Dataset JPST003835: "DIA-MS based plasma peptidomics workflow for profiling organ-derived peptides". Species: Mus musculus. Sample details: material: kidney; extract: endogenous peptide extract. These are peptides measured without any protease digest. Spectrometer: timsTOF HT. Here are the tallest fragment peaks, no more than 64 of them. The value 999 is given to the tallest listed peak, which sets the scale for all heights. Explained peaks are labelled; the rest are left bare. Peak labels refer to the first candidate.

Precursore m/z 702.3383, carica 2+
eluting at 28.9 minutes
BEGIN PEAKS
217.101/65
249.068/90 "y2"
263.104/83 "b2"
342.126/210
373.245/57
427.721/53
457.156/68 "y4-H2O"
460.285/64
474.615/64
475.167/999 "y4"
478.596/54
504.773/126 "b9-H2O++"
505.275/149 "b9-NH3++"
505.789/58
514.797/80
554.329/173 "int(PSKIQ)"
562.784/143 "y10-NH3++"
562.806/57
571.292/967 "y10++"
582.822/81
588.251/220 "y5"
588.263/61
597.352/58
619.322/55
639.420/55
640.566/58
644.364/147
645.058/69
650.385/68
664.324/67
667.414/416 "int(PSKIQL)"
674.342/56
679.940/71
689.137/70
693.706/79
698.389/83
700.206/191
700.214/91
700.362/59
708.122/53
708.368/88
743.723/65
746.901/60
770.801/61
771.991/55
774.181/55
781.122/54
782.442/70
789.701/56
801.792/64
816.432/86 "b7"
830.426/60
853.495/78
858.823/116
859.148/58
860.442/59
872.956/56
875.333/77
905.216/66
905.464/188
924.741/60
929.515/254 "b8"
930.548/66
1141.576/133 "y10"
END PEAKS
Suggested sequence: FDPSKIQLPEDD
Conf.: fairly high, 90%
PTMs: none; Chemical formula: C62H94N14O23; Calculated mass: 1402.6616 Da; Cleavages seen: 4 of 11; Protein: NADH dehydrogenase [ubiquinone] 1 beta subcomplex subunit 11, mitochondrial (Ndufb11, O09111); Protein positions: 140-151; Neutral mass: 1402.662 Da; Residues the ladder does not order: F1-D2, P3-Q7, P9-E10